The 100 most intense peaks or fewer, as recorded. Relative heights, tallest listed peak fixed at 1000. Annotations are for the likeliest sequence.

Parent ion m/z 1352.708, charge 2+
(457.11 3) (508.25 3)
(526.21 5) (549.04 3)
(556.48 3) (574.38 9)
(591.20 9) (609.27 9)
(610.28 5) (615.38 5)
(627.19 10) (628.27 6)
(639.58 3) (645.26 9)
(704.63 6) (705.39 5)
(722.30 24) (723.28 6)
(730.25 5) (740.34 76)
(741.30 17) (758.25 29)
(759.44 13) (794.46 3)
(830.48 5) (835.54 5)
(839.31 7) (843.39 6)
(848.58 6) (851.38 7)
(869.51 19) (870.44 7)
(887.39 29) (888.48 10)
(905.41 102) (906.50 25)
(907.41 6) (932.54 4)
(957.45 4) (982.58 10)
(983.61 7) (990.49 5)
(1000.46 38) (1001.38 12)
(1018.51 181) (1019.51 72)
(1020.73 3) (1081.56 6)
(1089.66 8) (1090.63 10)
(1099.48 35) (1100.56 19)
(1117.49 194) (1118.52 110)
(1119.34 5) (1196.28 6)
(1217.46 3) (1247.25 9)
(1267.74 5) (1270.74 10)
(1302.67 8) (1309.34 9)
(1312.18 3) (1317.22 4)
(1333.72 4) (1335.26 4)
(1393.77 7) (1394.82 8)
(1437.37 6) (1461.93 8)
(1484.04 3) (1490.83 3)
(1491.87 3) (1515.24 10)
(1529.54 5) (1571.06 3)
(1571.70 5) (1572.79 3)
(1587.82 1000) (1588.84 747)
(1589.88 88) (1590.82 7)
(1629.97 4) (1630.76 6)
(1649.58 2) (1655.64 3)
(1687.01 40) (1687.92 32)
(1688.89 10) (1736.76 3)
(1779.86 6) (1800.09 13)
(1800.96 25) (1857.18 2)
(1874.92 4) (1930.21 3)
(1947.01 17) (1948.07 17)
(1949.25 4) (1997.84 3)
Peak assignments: nothing assigned
Top hit: not identified

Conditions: Organism: Arabidopsis thaliana. Protein cleavage by trypsin. Source instrument: LTQ Orbitrap Velos. Fragment m/z values are accurate only to about 0.5.